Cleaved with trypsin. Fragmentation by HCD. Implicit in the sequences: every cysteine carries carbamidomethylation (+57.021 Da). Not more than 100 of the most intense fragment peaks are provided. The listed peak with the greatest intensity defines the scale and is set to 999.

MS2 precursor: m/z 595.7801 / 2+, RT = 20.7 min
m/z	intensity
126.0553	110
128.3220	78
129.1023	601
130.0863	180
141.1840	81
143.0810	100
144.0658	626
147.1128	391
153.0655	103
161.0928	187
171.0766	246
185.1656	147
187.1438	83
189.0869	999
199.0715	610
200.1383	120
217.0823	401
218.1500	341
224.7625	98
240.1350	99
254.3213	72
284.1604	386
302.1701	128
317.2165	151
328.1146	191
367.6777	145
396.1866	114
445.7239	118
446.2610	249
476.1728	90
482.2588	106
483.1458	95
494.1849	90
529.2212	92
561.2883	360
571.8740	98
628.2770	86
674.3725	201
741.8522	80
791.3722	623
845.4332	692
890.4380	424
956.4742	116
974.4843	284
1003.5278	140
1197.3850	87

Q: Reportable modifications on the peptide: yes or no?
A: No modification to report.

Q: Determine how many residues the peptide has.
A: Its length is 11 residues.

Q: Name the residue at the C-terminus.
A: K, that is, lysine.

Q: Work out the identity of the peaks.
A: 189.0869 (a2), 845.4332 (y8), 199.0715 (b2-H2O), 129.1023 (y1-H2O), 217.0823 (b2), 147.1128 (y1), 561.2883 (y5), 218.1500 (y2), 974.4843 (y9), 446.2610 (y4), 674.3725 (y6), 328.1146 (b3-H2O), 130.0863 (y1-NH3), 317.2165 (y3), 200.1383 (y2-H2O), 956.4742 (y9-H2O)

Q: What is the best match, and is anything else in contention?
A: DTEGNLDEVAK
Estimated probability: 99%

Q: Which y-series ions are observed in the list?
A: y1, y2, y3, y4, y5, y6, y8 and y9.

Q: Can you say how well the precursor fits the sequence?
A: Theoretical m/z 595.7804; mass error -0.5 ppm.

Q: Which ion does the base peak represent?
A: m/z 189.0869 is due to a2, that is, the first 2 residues (DT), charge 1+, minus CO.